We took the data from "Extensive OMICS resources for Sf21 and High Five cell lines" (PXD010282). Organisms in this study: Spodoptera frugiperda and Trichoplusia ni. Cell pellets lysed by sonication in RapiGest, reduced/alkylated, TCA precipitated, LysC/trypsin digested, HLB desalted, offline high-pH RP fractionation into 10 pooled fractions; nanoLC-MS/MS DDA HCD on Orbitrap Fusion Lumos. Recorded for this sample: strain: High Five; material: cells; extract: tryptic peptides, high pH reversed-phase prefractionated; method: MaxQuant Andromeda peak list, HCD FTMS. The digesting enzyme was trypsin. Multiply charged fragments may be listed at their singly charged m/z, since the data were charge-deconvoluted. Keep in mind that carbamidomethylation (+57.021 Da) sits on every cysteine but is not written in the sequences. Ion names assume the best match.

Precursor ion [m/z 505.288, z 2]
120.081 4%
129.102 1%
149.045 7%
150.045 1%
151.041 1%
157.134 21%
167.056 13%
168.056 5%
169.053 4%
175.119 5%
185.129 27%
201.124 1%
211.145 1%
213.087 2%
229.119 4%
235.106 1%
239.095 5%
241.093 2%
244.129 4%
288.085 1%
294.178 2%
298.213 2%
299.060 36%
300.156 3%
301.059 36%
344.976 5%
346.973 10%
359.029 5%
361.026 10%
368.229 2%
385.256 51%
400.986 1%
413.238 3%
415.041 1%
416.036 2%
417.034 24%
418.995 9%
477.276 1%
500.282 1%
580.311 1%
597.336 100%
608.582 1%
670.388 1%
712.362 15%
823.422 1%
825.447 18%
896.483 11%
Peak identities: 175.12 (y1 +R); 385.26 (y3 +PL); 500.28 (y4 +D); 597.34 (y5 +P); 712.36 (y6 +D); 825.45 (y7 +L); 896.48 (y8 +A); 185.13 (b2 +LA); 298.21 (b3 +L); 413.24 (b4 +D); 368.23 (y3-NH3); 580.31 (y5-NH3); 157.13 (a2); 201.12 (LD-CO internal); 211.15 (PL internal); 213.09 (DP internal); 229.12 (LD internal); 300.16 (ALD internal)
Call: LALDPDPLR - 99%
PTMs: none
Molecular formula: C45H76N12O14
Cleavages seen: 7 of 8
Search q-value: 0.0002
From protein: Myosin heavy chain 95F isoform X1 (LOC113500466, A0A7E5W9C5)
Position in protein: 380-388
Protein's organism: Trichoplusia ni
Neutral mass: 1008.561 Da
Order not fixed by the main ion series: P7-L8